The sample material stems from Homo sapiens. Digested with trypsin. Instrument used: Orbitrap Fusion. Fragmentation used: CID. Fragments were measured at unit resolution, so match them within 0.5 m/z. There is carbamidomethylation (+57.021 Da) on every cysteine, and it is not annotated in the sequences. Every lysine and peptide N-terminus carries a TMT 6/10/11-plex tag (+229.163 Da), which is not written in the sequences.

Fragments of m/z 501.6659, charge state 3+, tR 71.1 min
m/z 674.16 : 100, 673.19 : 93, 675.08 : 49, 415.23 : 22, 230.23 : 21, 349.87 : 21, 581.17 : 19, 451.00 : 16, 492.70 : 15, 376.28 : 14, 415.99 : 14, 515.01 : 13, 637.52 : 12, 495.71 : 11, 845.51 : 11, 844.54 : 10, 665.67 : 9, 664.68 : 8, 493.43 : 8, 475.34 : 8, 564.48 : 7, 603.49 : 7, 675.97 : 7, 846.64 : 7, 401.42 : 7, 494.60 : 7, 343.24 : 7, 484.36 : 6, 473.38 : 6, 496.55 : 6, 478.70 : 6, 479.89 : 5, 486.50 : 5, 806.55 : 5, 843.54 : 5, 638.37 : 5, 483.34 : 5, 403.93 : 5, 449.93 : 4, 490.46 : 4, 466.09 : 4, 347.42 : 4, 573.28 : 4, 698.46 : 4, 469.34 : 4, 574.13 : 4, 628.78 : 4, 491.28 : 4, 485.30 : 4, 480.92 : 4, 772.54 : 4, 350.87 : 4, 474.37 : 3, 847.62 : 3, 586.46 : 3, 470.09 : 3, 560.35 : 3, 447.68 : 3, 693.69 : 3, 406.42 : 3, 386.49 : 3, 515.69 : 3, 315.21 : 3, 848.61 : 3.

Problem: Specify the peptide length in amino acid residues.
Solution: It has 7 residues.

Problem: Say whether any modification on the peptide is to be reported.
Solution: None to report.

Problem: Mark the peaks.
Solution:
b(1): 343.24
y(1): 376.28
b(3)(2+): 415.23
b(4)(2+): 451.00
y(2): 475.34
precursor-18(3+): 495.71
b(5)(2+): 515.01
y(6)(2+): 581.17
y(3): 603.49
y(4): 674.16
y(4)+i: 675.08

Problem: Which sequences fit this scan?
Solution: IKEAQVK
Match confidence: very high
Other candidates: n/a

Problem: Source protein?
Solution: Ras-associated and pleckstrin homology domains-containing protein 1 (RAPH1, Q70E73), residues 263 to 269.

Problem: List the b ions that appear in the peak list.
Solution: b1, b3, b4 and b5.

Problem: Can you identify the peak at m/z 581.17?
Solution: Peak at m/z 581.17, assigned y(6)(2+): the last 6 residues (KEAQVK), charge 2+.

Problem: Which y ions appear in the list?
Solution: y1, y2, y3, y4 and y6.